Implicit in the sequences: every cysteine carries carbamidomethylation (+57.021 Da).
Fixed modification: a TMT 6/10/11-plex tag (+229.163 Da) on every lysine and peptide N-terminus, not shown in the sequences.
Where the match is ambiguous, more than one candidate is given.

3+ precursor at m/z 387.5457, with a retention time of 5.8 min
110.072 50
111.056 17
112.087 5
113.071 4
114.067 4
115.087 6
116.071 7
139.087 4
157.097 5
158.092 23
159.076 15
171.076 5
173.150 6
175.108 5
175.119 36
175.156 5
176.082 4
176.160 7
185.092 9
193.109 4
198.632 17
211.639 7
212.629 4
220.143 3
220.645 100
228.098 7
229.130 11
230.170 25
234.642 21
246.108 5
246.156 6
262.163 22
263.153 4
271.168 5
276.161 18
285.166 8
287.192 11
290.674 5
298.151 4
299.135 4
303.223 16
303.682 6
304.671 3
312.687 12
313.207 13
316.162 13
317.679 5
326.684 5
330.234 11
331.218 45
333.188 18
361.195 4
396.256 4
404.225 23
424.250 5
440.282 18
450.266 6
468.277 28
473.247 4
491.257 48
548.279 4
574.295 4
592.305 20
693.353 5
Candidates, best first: {"THTTSASAR": "99%"}
Mods: only the fixed ones
Formula: C44[13C]4H82N15[15N]O17
Calculated monoisotopic mass: 1159.6148 Da
Mass error: +0.4 ppm
Explained intensity: 58%
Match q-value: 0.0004
Species: Homo sapiens
Observed mass: 1159.615 Da
Fragment assignments: 110.072 (imm H), 491.257 (y5), 331.218 (b1), 175.119 (y1), 468.277 (b2), 230.170 (intact tag), 404.225 (y4), 158.092 (y1-NH3), 234.642 (b2++), 592.305 (y6), 333.188 (y3), 440.282 (a2), 276.161 (b3-H2O++), 303.223 (a1), 159.076 (int(SA)), 316.162 (y3-NH3), 229.130 (y2-NH3), 285.166 (b3++), 228.098 (int(SAS-H2O)), 246.156 (y2), 450.266 (b2-H2O), 112.087 (imm R-NH3), 326.684 (b4-H2O++), 693.353 (y7), 246.108 (int(SAS)), 473.247 (y5-H2O), 574.295 (y6-H2O)

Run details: The sample was obtained from Homo sapiens. Conditions of this sample: run type: fraction series; material: cells; fraction: 7. Proteins were subjected to digestion with trypsin. Which instrument and fragmentation? Q Exactive HF and HCD.